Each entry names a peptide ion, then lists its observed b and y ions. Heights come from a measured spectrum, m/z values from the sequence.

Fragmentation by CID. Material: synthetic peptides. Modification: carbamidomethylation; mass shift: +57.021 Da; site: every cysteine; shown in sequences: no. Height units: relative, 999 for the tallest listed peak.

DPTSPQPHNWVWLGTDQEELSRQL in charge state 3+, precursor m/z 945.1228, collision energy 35
Mz 314.13 Int 11 = b3+
Mz 401.17 Int 33 = b4+
Mz 416.26 Int 111 = y3+
Mz 487.72 Int 11 = b9++
Mz 498.22 Int 22 = b5+
Mz 501.76 Int 11 = y8++
Mz 503.29 Int 211 = y4+
Mz 559.28 Int 22 = y9++
Mz 580.76 Int 44 = b10++
Mz 609.80 Int 22 = y10++
Mz 616.38 Int 144 = y5+
Mz 626.28 Int 55 = b6+
Mz 630.29 Int 133 = b11++
Mz 638.31 Int 33 = y11++
Mz 694.85 Int 67 = y12++
Mz 723.33 Int 333 = b7+
Mz 745.42 Int 155 = y6+
Mz 779.88 Int 711 = b13++
Mz 787.89 Int 144 = y13++
Mz 808.39 Int 144 = b14++
Mz 837.43 Int 55 = y14++
Mz 858.91 Int 444 = b15++
Mz 860.39 Int 89 = b8+
Mz 874.46 Int 144 = y7+
Mz 916.42 Int 244 = b16++
Mz 930.47 Int 55 = y15++
Mz 974.43 Int 22 = b9+
Mz 980.45 Int 78 = b17++
Mz 987.49 Int 33 = y16++
Mz 1002.52 Int 111 = y8+
Mz 1044.97 Int 255 = b18++
Mz 1056.02 Int 22 = y17++
Mz 1104.55 Int 133 = y18++
Mz 1109.50 Int 189 = b19++
Mz 1117.55 Int 111 = y9+
Mz 1160.51 Int 44 = b10+
Mz 1166.04 Int 389 = b20++
Mz 1168.57 Int 11 = y19++
Mz 1209.55 Int 322 = b21++
Mz 1217.10 Int 400 = y20++
Mz 1218.60 Int 22 = y10+
Mz 1259.58 Int 222 = b11+
Mz 1260.62 Int 255 = y21++
Mz 1275.62 Int 322 = y11+
Mz 1287.60 Int 999 = b22++
Mz 1311.14 Int 22 = y22++
Mz 1351.63 Int 78 = b23++
Mz 1388.70 Int 89 = y12+
Mz 1445.66 Int 67 = b12+
Mz 1558.74 Int 78 = b13+
Mz 1574.78 Int 55 = y13+

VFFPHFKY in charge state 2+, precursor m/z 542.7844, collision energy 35
Mz 182.08 Int 160 = y1+
Mz 247.14 Int 629 = b2+
Mz 297.66 Int 190 = y4++
Mz 310.18 Int 170 = y2+
Mz 346.18 Int 30 = y5++
Mz 394.21 Int 170 = b3+
Mz 419.72 Int 470 = y6++
Mz 452.25 Int 380 = b7++
Mz 457.24 Int 120 = y3+
Mz 491.27 Int 20 = b4+
Mz 493.25 Int 230 = y7++
Mz 594.30 Int 130 = y4+
Mz 628.32 Int 110 = b5+
Mz 691.36 Int 909 = y5+
Mz 775.39 Int 190 = b6+
Mz 838.42 Int 999 = y6+
Mz 903.49 Int 200 = b7+
Mz 985.49 Int 70 = y7+

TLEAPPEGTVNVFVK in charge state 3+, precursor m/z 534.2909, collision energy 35
Mz 215.14 Int 999 = b2+
Mz 344.18 Int 294 = b3+
Mz 415.22 Int 235 = b4+
Mz 593.83 Int 59 = y11++
Mz 606.36 Int 118 = y5+
Mz 693.87 Int 235 = y13++

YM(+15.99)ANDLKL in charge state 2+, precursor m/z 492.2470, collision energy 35
Mz 260.20 Int 40 = y2+
Mz 311.11 Int 999 = b2+
Mz 373.28 Int 160 = y3+
Mz 382.14 Int 30 = b3+
Mz 410.72 Int 20 = y7++
Mz 426.70 Int 20 = b7++
Mz 602.35 Int 30 = y5+
Mz 611.21 Int 140 = b5+
Mz 673.39 Int 210 = y6+
Mz 724.30 Int 70 = b6+
Mz 820.42 Int 20 = y7+
Mz 852.39 Int 30 = b7+

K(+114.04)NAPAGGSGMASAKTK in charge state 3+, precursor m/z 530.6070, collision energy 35
Mz 248.16 Int 80 = y2+
Mz 267.67 Int 20 = y5++
Mz 303.18 Int 80 = y6++
Mz 327.17 Int 10 = b6++
Mz 355.68 Int 40 = b7++
Mz 357.19 Int 90 = b2+
Mz 368.70 Int 80 = y7++
Mz 376.26 Int 80 = y3+
Mz 397.22 Int 230 = y8++
Mz 399.20 Int 50 = b8++
Mz 427.71 Int 80 = b9++
Mz 428.23 Int 250 = b3+
Mz 440.73 Int 110 = y9++
Mz 447.29 Int 140 = y4+
Mz 469.24 Int 90 = y10++
Mz 493.23 Int 949 = b10++
Mz 497.75 Int 130 = y11++
Mz 534.32 Int 50 = y5+
Mz 572.26 Int 30 = b12++
Mz 581.80 Int 789 = y13++
Mz 596.32 Int 90 = b5+
Mz 605.36 Int 689 = y6+
Mz 607.78 Int 40 = b13++
Mz 617.32 Int 999 = y14++
Mz 653.34 Int 70 = b6+
Mz 671.83 Int 70 = b14++
Mz 674.34 Int 140 = y15++
Mz 710.36 Int 110 = b7+
Mz 722.35 Int 130 = b15++
Mz 736.40 Int 140 = y7+
Mz 793.42 Int 160 = y8+
Mz 797.39 Int 100 = b8+
Mz 854.41 Int 190 = b9+
Mz 880.46 Int 30 = y9+
Mz 985.45 Int 40 = b10+
Mz 994.50 Int 20 = y11+
Mz 1056.49 Int 20 = b11+
Mz 1214.56 Int 20 = b13+

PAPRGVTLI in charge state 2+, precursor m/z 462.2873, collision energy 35
Mz 132.10 Int 20 = y1+
Mz 169.10 Int 230 = b2+
Mz 245.19 Int 140 = y2+
Mz 289.67 Int 160 = b6++
Mz 340.20 Int 120 = b7++
Mz 346.23 Int 40 = y3+
Mz 378.24 Int 180 = y7++
Mz 396.74 Int 819 = b8++
Mz 413.76 Int 20 = y8++
Mz 422.25 Int 40 = b4+
Mz 578.34 Int 260 = b6+
Mz 658.42 Int 10 = y6+
Mz 679.39 Int 230 = b7+
Mz 755.48 Int 999 = y7+
Mz 792.47 Int 430 = b8+
Mz 826.51 Int 60 = y8+

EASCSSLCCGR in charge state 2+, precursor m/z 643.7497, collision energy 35
Mz 232.14 Int 110 = y2+
Mz 288.12 Int 30 = b3+
Mz 376.66 Int 20 = y6++
Mz 392.17 Int 490 = y3+
Mz 420.18 Int 30 = y7++
Mz 448.15 Int 50 = b4+
Mz 500.19 Int 250 = y8++
Mz 535.18 Int 130 = b5+
Mz 543.71 Int 769 = y9++
Mz 552.20 Int 999 = y4+
Mz 579.23 Int 50 = y10++
Mz 622.21 Int 120 = b6+
Mz 665.29 Int 430 = y5+
Mz 735.30 Int 90 = b7+
Mz 752.32 Int 629 = y6+
Mz 839.35 Int 749 = y7+
Mz 895.33 Int 70 = b8+
Mz 999.38 Int 130 = y8+
Mz 1055.36 Int 50 = b9+
Mz 1086.41 Int 90 = y9+
Mz 1112.38 Int 20 = b10+

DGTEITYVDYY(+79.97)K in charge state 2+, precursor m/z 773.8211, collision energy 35
Mz 274.10 Int 30 = b3+
Mz 390.14 Int 100 = y2+
Mz 403.15 Int 100 = b4+
Mz 516.23 Int 200 = b5+
Mz 553.21 Int 220 = y3+
Mz 572.75 Int 30 = y8++
Mz 617.28 Int 130 = b6+
Mz 637.27 Int 110 = y9++
Mz 668.23 Int 639 = y4+
Mz 687.80 Int 140 = y10++
Mz 716.31 Int 370 = y11++
Mz 767.30 Int 210 = y5+
Mz 780.34 Int 20 = b7+
Mz 879.41 Int 160 = b8+
Mz 930.36 Int 509 = y6+
Mz 994.44 Int 80 = b9+
Mz 1031.41 Int 999 = y7+
Mz 1144.50 Int 340 = y8+
Mz 1157.50 Int 70 = b10+
Mz 1273.54 Int 80 = y9+
Mz 1400.53 Int 60 = b11+

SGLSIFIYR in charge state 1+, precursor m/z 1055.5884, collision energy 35
Mz 338.18 Int 285 = y2+
Mz 345.18 Int 143 = b4+
Mz 451.27 Int 400 = y3+
Mz 458.26 Int 257 = b5+
Mz 598.33 Int 913 = y4+
Mz 605.33 Int 999 = b6+
Mz 711.42 Int 913 = y5+
Mz 718.41 Int 514 = b7+
Mz 798.45 Int 514 = y6+
Mz 881.48 Int 342 = b8+
Mz 911.53 Int 542 = y7+
Mz 968.56 Int 228 = y8+

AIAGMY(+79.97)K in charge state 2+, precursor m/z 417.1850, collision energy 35
Mz 185.13 Int 290 = b2+
Mz 256.17 Int 70 = b3+
Mz 313.19 Int 10 = b4+
Mz 325.12 Int 30 = y5++
Mz 381.67 Int 20 = y6++
Mz 390.14 Int 20 = y2+
Mz 444.23 Int 10 = b5+
Mz 521.18 Int 30 = y3+
Mz 578.20 Int 190 = y4+
Mz 649.24 Int 999 = y5+

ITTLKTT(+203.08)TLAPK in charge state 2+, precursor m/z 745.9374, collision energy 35
Mz 244.17 Int 879 = y2+
Mz 315.20 Int 410 = y3+
Mz 316.19 Int 180 = b3+
Mz 329.71 Int 50 = b6++
Mz 417.23 Int 70 = y6++
Mz 428.29 Int 70 = y4+
Mz 429.27 Int 340 = b4+
Mz 467.76 Int 70 = y7++
Mz 481.77 Int 20 = b7++
Mz 529.33 Int 250 = y5+
Mz 531.81 Int 80 = y8++
Mz 532.30 Int 80 = b8++
Mz 557.37 Int 270 = b5+
Mz 588.84 Int 480 = b9++
Mz 624.36 Int 20 = b10++
Mz 638.87 Int 619 = y10++
Mz 658.41 Int 230 = b6+
Mz 672.88 Int 210 = b11++
Mz 689.40 Int 340 = y11++
Mz 833.46 Int 200 = y6+
Mz 934.51 Int 999 = y7+
Mz 962.54 Int 20 = b7+
Mz 1062.60 Int 579 = y8+
Mz 1063.59 Int 290 = b8+
Mz 1175.69 Int 110 = y9+
Mz 1176.67 Int 80 = b9+
Mz 1247.71 Int 210 = b10+
Mz 1276.74 Int 100 = y10+
Mz 1344.76 Int 30 = b11+

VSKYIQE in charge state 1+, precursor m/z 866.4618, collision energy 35
Mz 276.12 Int 40 = y2+
Mz 315.20 Int 70 = b3+
Mz 389.20 Int 40 = y3+
Mz 478.27 Int 460 = b4+
Mz 552.27 Int 120 = y4+
Mz 591.35 Int 999 = b5+
Mz 680.36 Int 290 = y5+
Mz 719.41 Int 739 = b6+
Mz 767.39 Int 70 = y6+